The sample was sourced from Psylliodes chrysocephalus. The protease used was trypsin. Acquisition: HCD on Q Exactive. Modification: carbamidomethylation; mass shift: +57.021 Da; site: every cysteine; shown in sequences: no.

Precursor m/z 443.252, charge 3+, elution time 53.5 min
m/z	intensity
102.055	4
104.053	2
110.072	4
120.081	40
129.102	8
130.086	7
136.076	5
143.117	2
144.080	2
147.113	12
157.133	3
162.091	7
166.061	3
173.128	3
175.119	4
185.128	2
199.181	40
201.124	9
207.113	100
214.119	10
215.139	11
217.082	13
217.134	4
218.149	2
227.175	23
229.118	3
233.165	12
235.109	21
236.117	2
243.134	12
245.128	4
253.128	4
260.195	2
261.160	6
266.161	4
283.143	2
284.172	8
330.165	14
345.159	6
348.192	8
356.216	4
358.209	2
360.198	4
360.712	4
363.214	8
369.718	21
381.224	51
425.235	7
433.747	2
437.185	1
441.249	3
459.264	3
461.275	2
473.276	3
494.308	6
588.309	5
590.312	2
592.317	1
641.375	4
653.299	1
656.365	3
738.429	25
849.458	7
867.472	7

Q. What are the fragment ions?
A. 102.055 -> imm E, 110.072 -> imm H, 120.081 -> imm F, 129.102 -> y1-H2O, 130.086 -> y1-NH3, 147.113 -> y1, 199.181 -> int II-CO, 207.113 -> a2, 215.139 -> int IE-CO, 217.134 -> int PF-CO, 227.175 -> int II, 233.165 -> int FI-CO, 235.109 -> b2, 243.134 -> int IE, 245.128 -> int PF, 261.160 -> int FI, 266.161 -> y2-H2O, 284.172 -> y2, 348.192 -> b3, 356.216 -> int IIE, 358.209 -> int PFI, 363.214 -> y3-H2O, 369.718 -> y6(2+), 381.224 -> y3, 425.235 -> y7-H2O(2+), 461.275 -> b4, 494.308 -> y4, 590.312 -> b5, 641.375 -> y5, 738.429 -> y6, 849.458 -> y7-H2O, 867.472 -> y7

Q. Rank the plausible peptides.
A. SFIIEPFIPHK
How sure: almost certain, 99%

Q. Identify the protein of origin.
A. ATP-citrate synthase (PSYICH_LOCUS3022, A0A9P0CK62), residues 103 to 113.

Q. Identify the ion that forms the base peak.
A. m/z 207.113 is assigned as a2, that is, the first 2 residues (SF), charge 1+, minus CO.